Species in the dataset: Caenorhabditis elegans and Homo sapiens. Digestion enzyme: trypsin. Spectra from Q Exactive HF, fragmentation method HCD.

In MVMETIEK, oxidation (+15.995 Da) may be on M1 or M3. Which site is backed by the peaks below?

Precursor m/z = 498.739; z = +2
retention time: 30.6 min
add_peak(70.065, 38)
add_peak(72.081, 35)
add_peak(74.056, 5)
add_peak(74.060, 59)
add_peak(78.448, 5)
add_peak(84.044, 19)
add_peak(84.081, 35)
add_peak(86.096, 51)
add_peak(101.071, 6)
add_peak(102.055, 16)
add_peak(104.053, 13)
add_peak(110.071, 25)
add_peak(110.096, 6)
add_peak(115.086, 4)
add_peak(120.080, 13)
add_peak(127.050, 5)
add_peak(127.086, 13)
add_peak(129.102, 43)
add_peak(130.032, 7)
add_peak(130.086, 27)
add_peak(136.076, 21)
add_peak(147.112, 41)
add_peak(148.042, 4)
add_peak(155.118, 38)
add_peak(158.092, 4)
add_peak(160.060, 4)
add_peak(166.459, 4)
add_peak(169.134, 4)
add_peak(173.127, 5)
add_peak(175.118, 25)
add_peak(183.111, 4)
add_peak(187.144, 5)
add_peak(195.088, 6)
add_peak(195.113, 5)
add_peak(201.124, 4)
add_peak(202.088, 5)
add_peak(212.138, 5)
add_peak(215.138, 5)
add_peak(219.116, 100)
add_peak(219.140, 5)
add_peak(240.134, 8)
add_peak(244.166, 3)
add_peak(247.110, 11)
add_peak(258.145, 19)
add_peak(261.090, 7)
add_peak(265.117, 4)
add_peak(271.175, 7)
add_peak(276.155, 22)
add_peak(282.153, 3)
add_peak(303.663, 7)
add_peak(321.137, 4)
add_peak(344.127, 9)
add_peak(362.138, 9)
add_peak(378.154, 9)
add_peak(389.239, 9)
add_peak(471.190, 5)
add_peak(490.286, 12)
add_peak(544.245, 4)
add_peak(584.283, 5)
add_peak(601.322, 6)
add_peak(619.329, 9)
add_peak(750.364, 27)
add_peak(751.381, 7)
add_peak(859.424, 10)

Position of the modification: M1. Written out: M(+15.99)VMETIEK. b2 at 247.110 and y6 at 750.364 can be explained by M1 but not by M3.

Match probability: 99%
Ions assigned: y1 +K (147.112); y2 +E (276.155); y3 +I (389.239); y4 +T (490.286); y5 +E (619.329); y6 +M (750.364); b2 +M(+15.99)V (247.110); b3 +M (378.154); y1-H2O (129.102); y1-NH3 (130.086); y2-H2O (258.145); y5-H2O (601.322); b2-CH4SO (183.111); b5-CH4SO (544.245); a2 (219.116); TI-CO internal (187.144); TI internal (215.138); ME internal (261.090); MET-H2O internal (344.127); MET internal (362.138); Imm-V (72.081); Imm-T (74.060); Imm-E-H2O (84.044); Imm-K-NH3 (84.081); Imm-L/I (86.096); Imm-E (102.055); Imm-M (104.053)